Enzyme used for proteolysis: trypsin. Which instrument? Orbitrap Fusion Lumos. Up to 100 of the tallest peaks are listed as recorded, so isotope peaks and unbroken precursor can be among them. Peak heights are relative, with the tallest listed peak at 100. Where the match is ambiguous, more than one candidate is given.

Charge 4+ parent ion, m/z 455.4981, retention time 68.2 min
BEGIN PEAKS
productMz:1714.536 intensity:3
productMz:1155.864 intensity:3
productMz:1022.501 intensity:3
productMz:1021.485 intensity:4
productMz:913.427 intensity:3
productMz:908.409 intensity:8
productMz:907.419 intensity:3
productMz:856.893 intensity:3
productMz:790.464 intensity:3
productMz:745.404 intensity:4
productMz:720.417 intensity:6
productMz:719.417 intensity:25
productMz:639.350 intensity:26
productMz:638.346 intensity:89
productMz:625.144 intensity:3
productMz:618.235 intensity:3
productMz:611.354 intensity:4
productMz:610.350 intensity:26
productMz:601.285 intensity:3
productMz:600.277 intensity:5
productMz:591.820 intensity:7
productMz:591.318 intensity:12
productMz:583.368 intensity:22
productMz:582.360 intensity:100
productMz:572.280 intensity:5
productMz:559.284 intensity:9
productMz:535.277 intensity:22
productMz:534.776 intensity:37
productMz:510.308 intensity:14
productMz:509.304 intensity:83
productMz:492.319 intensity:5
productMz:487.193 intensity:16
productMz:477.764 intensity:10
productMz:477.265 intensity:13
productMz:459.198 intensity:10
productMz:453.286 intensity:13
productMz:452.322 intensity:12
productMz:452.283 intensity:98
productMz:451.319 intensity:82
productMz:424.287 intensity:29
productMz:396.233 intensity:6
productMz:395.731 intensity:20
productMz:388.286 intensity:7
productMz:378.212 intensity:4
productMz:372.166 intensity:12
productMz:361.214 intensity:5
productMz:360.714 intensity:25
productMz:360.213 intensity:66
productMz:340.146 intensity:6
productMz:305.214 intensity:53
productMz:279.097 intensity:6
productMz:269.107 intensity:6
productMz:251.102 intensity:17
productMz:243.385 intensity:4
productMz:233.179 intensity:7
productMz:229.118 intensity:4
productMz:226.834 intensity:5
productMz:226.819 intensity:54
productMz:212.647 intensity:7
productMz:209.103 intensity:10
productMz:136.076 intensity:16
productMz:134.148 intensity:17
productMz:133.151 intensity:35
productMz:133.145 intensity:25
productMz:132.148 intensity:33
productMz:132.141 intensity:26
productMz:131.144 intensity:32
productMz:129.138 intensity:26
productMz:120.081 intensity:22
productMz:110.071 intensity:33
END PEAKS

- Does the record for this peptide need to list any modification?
  Yes, it is modified: a TMTpro tag on the N-terminus and a TMTpro tag on K10.

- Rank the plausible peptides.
  (tmtpro)-FGELDYAHMK(tmtpro) [0.99]

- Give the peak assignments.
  [(110.071, "imm. H"), (120.081, "imm. F"), (129.138, "tag reporter"), (131.144, "tag reporter"), (132.141, "tag reporter"), (132.148, "tag reporter"), (133.145, "tag reporter"), (133.151, "tag reporter"), (134.148, "tag reporter"), (136.076, "imm. Y"), (209.103, "int(AH)"), (229.118, "int(LD)"), (251.102, "int(DY-CO)"), (269.107, "int(HM)"), (279.097, "int(DY)"), (305.214, "intact tag"), (340.146, "int(AHM)"), (360.213, "y3++"), (360.714, "y3++ iso1"), (361.214, "y3++ iso2"), (372.166, "int(YAH)"), (395.731, "y4++"), (396.233, "y4++ iso1"), (424.287, "a1"), (451.319, "y1"), (452.283, "b1"), (452.322, "y1 iso1"), (453.286, "b1 iso1"), (477.265, "y5++"), (477.764, "y5++ iso1"), (487.193, "int(DYAH)"), (509.304, "b2"), (510.308, "b2 iso1"), (534.776, "y6++"), (535.277, "y6++ iso1"), (582.360, "y2"), (583.368, "y2 iso1"), (591.318, "y7++"), (591.820, "y7++ iso1"), (610.350, "a3"), (611.354, "a3 iso1"), (638.346, "b3"), (639.350, "b3 iso1"), (719.417, "y3"), (720.417, "y3 iso1")]

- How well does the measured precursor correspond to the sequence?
  The calculated value is m/z 455.4981, and the resulting error is +0.1 ppm.

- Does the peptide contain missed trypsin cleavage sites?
  None were missed.

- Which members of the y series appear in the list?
  y1, y2, y3, y4, y5, y6 and y7.